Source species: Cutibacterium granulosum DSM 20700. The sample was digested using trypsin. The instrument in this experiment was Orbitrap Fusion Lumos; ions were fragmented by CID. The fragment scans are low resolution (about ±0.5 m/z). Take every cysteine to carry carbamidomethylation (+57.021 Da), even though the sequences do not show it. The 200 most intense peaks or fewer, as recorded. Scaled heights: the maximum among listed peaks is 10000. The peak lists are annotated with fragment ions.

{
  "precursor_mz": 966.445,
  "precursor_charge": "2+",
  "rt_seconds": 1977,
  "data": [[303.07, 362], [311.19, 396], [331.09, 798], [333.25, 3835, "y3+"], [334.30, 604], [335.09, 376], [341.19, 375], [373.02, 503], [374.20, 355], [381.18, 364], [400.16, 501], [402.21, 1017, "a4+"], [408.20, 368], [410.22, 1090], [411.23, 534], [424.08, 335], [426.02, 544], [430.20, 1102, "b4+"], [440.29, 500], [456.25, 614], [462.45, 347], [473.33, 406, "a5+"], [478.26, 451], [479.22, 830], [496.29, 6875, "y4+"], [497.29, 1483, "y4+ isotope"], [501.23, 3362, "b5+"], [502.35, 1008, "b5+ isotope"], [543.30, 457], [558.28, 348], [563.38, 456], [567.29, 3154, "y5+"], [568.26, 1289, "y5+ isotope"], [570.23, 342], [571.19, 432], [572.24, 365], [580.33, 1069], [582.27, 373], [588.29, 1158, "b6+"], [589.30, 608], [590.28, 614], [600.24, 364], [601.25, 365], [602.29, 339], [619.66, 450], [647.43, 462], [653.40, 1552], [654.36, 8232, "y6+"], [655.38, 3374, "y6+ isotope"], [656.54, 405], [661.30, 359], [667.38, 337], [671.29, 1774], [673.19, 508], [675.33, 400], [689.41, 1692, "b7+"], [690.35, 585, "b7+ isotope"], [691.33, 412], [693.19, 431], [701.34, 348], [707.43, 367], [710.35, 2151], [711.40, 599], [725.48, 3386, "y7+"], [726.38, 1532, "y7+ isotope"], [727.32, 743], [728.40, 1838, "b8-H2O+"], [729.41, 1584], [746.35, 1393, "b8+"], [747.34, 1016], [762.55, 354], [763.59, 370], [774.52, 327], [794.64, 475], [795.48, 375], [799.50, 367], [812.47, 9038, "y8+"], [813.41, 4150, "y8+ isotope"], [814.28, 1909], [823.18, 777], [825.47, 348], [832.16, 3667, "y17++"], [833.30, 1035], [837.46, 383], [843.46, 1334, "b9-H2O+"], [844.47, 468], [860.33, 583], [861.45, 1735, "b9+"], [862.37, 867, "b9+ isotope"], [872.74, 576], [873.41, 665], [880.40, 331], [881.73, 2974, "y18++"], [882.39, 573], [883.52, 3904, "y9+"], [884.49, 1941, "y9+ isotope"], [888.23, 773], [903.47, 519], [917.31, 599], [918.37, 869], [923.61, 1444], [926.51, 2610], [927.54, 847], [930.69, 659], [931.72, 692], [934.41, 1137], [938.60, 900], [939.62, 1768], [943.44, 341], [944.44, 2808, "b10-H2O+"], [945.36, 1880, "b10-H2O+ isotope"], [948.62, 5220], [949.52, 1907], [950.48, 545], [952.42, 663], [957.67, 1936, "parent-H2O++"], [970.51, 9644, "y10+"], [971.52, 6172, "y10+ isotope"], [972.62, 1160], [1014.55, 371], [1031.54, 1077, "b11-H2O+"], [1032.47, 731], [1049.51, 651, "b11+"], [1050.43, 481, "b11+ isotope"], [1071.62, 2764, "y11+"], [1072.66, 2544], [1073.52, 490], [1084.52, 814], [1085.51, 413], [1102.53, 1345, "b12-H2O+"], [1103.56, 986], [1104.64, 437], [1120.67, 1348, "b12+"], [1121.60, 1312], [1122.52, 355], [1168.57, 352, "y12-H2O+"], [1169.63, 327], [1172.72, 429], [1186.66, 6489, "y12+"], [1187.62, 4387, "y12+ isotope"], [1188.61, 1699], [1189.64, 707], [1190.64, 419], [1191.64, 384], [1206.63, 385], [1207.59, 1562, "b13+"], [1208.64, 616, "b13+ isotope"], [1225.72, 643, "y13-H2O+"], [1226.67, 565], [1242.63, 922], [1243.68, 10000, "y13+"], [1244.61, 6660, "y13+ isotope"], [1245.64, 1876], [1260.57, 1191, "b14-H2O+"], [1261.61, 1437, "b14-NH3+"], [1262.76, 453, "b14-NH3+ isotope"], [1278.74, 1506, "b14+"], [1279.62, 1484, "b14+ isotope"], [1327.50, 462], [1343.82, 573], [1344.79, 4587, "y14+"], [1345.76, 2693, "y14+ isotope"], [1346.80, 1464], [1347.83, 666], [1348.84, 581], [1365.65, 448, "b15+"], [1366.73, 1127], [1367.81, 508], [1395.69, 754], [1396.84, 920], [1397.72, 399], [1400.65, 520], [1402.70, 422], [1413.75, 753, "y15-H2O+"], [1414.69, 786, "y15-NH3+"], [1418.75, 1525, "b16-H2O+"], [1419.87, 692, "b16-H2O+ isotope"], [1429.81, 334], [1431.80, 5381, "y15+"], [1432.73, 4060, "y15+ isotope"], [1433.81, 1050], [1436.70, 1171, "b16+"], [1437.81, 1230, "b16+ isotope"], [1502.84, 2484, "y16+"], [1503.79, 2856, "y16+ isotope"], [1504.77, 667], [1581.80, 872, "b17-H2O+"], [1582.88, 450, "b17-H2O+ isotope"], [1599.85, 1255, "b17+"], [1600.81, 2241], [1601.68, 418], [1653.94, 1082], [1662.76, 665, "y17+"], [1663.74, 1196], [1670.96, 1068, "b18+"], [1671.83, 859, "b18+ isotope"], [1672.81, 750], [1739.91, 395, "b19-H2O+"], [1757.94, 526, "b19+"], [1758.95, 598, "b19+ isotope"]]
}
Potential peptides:
1) AVVCASTGN(deam)TSASASAYASR: secure
PTMs: deamidation on N9; Chemical formula: C77H126N24O32S; Monoisotopic mass: 1930.8691 Da; Share of listed intensity explained: 65%; Observed mass: 1930.875 Da